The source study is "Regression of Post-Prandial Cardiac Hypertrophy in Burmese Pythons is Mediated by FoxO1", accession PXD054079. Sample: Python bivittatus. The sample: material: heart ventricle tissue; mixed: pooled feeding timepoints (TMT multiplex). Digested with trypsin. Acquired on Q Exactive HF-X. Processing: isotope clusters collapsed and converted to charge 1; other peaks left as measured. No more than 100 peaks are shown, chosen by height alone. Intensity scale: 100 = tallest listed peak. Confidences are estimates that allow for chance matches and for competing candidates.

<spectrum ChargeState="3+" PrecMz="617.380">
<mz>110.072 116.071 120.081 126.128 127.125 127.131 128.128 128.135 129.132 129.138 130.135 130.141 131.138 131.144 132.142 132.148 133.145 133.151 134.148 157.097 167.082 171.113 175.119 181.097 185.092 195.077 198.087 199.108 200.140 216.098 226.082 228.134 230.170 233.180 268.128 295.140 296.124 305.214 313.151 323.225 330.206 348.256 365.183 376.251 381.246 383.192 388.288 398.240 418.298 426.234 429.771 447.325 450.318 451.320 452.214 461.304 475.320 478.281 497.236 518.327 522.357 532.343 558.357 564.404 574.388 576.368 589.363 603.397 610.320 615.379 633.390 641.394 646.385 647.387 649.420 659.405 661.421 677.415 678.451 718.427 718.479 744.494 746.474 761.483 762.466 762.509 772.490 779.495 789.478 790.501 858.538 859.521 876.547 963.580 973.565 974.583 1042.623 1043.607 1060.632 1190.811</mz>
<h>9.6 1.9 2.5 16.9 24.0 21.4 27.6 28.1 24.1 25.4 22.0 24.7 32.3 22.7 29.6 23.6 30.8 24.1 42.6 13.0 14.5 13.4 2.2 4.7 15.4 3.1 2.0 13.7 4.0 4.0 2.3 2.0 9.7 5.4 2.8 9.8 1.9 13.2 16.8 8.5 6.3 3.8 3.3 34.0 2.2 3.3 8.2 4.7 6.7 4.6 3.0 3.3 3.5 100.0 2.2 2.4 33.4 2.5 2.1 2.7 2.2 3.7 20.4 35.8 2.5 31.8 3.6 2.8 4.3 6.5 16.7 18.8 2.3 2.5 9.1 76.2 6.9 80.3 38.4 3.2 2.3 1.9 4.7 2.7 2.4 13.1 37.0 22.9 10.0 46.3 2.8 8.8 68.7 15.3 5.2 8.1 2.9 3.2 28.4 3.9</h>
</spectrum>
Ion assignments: y1 +K[TMTpro] (451.320); y2 +L (564.404); y3 +N (678.451); y4 +T (779.495); y5 +P (876.547); y6 +S (963.580); y7 +P (1060.632); b1 +[TMTpro]-A (376.251); b2 +V (475.320); b3 +T (576.368); b4 +T (677.415); b5 +I (790.501); b7 +PS (974.583); y3-NH3 (661.421); y4-H2O (761.483); y4-NH3 (762.466); y4-H2O²⁺ (381.246); y5-H2O (858.538); y5-NH3 (859.521); y5-H2O²⁺ (429.771); y7-H2O (1042.623); y7-NH3 (1043.607); b3-H2O (558.357); b4-H2O (659.405); b5-H2O (772.490); a1 (348.256); a2 (447.325); a4 (649.420); a5 (762.509); int(PS-CO) (157.097); int(PS-H2O) (167.082); int(PT-CO) (171.113); int(PT-H2O) (181.097); int(PS) (185.092); int(TN-H2O) (198.087); int(PT) (199.108); int(NL-CO) (200.140); int(TN) (216.098); int(NL) (228.134); int(PTN-H2O) (295.140); int(PTN) (313.151); int(PSPT) (383.192); int(PTNL) (426.234); int(PSPTN) (497.236); int(PSPTNL) (610.320); intact tag (305.214); tag reporter (126.128); tag reporter (127.125); tag reporter (127.131); tag reporter (128.128); tag reporter (128.135); tag reporter (129.132); tag reporter (129.138); tag reporter (130.135); tag reporter (130.141); tag reporter (131.138); tag reporter (131.144); tag reporter (132.142); tag reporter (132.148); tag reporter (133.145); tag reporter (133.151); tag reporter (134.148)
Peptide call: [TMTpro]-AVTTIPSPTNLK[TMTpro] (almost certain)
PTMs: a TMTpro tag on the N-terminus and a TMTpro tag on K12
Theoretical neutral mass: 1849.1170 Da
Explained intensity: 88%
Bond coverage: 11 of 11
Protein match: Fibronectin (FN1, A0A9F2Q3J3)
Protein's organism: Python bivittatus
Neutral mass: 1849.118 Da
Order taken from the database: none